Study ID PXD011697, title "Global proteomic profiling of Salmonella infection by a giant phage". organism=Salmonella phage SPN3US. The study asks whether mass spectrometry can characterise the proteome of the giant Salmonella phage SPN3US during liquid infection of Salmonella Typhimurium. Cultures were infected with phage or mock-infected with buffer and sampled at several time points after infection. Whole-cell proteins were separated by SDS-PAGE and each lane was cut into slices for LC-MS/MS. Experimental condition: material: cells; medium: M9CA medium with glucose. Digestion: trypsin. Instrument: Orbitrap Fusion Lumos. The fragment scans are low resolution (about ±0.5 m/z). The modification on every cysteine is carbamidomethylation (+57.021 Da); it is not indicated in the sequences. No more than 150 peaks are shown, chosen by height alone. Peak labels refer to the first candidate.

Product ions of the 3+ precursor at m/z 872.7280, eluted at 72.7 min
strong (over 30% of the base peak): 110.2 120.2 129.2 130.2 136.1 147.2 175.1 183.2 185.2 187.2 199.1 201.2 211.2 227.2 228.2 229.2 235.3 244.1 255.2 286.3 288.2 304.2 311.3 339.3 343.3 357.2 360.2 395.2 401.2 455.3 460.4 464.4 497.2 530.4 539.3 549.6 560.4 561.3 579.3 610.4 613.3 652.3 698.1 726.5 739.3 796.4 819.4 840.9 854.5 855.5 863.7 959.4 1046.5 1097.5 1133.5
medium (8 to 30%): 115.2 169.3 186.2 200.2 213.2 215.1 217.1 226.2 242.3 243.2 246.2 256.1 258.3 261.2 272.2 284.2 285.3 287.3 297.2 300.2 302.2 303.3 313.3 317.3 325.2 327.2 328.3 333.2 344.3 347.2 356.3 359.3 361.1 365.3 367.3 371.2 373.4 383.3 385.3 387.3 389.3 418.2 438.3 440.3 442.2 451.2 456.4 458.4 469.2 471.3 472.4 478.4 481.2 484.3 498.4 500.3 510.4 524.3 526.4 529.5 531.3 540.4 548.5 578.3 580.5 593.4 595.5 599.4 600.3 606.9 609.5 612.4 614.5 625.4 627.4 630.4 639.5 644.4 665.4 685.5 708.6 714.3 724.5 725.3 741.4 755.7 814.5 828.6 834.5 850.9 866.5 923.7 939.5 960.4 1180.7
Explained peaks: 175.1 (y1 +R), 464.4 (y4 +STT), 652.3 (y6 +GM), 739.3 (y7 +S), 796.4 (y8 +G), 959.4 (y9 +Y), 1046.5 (y10 +S), 1133.5 (y11 +S), 357.2 (b3 +EVQ), 819.4 (b7), 1180.7 (b10 +VDF), 939.5 (b17^2+), 201.2 (a2), 110.2 (immonium H), 120.2 (immonium F), 136.1 (immonium Y), 960.4 (y9 isotope)
Call: EVQVPHEVDFMTASSYGSGMSTTR (prob. 99%)
Modifications: none | Calculated monoisotopic mass: 2615.1632 Da | Precursor mass error: -0.4 ppm | Intensity explained: 16% | Bond coverage: 11 of 23 | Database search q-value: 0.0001 | Order taken from the database: E1-Q3, V4-E7, V8-F10, M11-A13, G19-M20, S21-T23